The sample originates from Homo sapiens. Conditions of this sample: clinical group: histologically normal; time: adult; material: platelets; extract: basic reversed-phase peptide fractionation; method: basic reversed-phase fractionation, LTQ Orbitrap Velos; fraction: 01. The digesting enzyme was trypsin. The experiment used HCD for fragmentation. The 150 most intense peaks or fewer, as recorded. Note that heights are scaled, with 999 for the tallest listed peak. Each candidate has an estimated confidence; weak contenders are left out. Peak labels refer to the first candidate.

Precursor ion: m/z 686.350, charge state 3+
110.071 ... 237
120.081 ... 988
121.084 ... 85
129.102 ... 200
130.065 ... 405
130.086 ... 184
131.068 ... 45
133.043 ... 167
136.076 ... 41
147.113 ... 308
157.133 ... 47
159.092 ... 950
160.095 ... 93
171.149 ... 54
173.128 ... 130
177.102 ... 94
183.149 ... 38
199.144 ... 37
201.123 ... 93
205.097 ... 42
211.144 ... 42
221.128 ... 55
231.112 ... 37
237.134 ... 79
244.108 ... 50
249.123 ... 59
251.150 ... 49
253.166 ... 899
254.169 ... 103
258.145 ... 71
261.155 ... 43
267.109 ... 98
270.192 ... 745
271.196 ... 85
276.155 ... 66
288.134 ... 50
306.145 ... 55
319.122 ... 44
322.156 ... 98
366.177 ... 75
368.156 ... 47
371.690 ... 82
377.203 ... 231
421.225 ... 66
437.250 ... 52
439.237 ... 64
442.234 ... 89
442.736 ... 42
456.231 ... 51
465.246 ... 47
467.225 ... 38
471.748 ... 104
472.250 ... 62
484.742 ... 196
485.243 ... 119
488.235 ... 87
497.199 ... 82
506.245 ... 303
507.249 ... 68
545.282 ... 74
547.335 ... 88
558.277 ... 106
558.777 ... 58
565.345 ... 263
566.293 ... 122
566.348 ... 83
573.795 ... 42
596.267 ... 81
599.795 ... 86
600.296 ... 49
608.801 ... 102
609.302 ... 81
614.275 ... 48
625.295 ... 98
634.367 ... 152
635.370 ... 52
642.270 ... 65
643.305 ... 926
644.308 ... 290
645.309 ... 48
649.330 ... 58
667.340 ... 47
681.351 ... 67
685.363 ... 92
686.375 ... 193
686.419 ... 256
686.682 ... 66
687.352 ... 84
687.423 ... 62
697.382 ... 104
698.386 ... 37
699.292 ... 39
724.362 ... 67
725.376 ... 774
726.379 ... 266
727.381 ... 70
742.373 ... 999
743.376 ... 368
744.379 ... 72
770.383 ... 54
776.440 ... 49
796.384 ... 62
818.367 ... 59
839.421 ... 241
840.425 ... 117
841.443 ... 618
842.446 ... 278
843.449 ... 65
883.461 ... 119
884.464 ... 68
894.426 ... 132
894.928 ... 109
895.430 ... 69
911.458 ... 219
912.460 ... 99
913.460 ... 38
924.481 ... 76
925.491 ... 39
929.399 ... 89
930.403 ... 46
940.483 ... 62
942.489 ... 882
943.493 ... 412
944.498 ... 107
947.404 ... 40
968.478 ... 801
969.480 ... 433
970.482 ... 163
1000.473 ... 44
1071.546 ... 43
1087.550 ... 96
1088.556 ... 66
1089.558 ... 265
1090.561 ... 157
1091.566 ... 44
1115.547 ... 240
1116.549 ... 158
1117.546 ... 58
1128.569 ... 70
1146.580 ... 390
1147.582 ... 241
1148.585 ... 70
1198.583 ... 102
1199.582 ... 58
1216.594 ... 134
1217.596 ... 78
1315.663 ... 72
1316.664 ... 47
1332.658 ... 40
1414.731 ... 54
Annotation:
y1: 147.113
y2: 276.155
y3: 377.203
y4: 506.245
y5: 643.305
y5²⁺: 322.156
y6: 742.373
y6²⁺: 371.690
y7: 841.443
y7²⁺: 421.225
y8: 942.489
y8²⁺: 471.748
y9: 1089.558
y9²⁺: 545.282
y10: 1146.580
y10²⁺: 573.795
y11: 1332.658
y15²⁺: 894.426
b2: 270.192
b5: 565.345
b6: 725.376
b7: 911.458
b7²⁺: 456.231
b8: 968.478
b8²⁺: 484.742
b9: 1115.547
b9²⁺: 558.277
b10: 1216.594
b10²⁺: 608.801
b11: 1315.663
b12: 1414.731
y1-H2O: 129.102
y1-NH3: 130.086
y2-H2O: 258.145
y4-H2O: 488.235
y5-H2O: 625.295
y6-H2O: 724.362
y8-H2O: 924.481
y9-H2O: 1071.546
y10-H2O: 1128.569
b2-NH3: 253.166
b5-H2O: 547.335
b10-H2O: 1198.583
b10-H2O²⁺: 599.795
b11-H2O²⁺: 649.330
a6: 697.382
a7: 883.461
a8: 940.483
a9: 1087.550
internal VV-CO: 171.149
internal TV-CO: 173.128
internal GF-CO: 177.102
internal VV: 199.144
internal TV: 201.123
internal GF: 205.097
internal FT-CO: 221.128
internal FT-H2O: 231.112
internal VH: 237.134
internal WG: 244.108
internal FT: 249.123
internal HE: 267.109
internal GFT-H2O: 288.134
internal GFT: 306.145
internal VHE: 366.177
internal HET: 368.156
internal TVVH: 437.250
internal VVHE: 465.246
internal VHET: 467.225
internal HETE: 497.199
internal PPTC(cam)W: 642.270
internal PPTC(cam)WG: 699.292
imm(H): 110.071
imm(F): 120.081
imm(C(cam)): 133.043
imm(W): 159.092
imm(F) isotope: 121.084
imm(W) isotope: 160.095
b2-NH3 isotope: 254.169
b2 isotope: 271.196
y8²⁺ isotope: 472.250
b8²⁺ isotope: 485.243
y4 isotope: 507.249
b9²⁺ isotope: 558.777
b5 isotope: 566.348
b10-H2O²⁺ isotope: 600.296
b10²⁺ isotope: 609.302
y5 isotope: 644.308
y5 2nd isotope: 645.309
a6 isotope: 698.386
b6 isotope: 726.379
b6 2nd isotope: 727.381
y6 isotope: 743.376
y6 2nd isotope: 744.379
y7 isotope: 842.446
y7 2nd isotope: 843.449
a7 isotope: 884.464
y15²⁺ isotope: 894.928
y15²⁺ 2nd isotope: 895.430
b7 isotope: 912.460
b7 2nd isotope: 913.460
y8-H2O isotope: 925.491
y8 isotope: 943.493
y8 2nd isotope: 944.498
b8 isotope: 969.480
b8 2nd isotope: 970.482
a9 isotope: 1088.556
y9 isotope: 1090.561
y9 2nd isotope: 1091.566
b9 isotope: 1116.549
b9 2nd isotope: 1117.546
y10 isotope: 1147.582
y10 2nd isotope: 1148.585
b10-H2O isotope: 1199.582
b10 isotope: 1217.596
b11 isotope: 1316.664
First choice: LRPPTC(cam)WGFTVVHETEK
Posterior probability: 99%
Modified residues: carbamidomethylation on C6 | Explained intensity: 87% | Bond coverage: 13 of 16 | Protein match: Arf-GAP with Rho-GAP domain, ANK repeat and PH domain-containing protein 1 (ARAP1, Q96P48) | Observed mass: 2056.028 Da | Order not fixed by the main ion series: L1-R2, P3-T5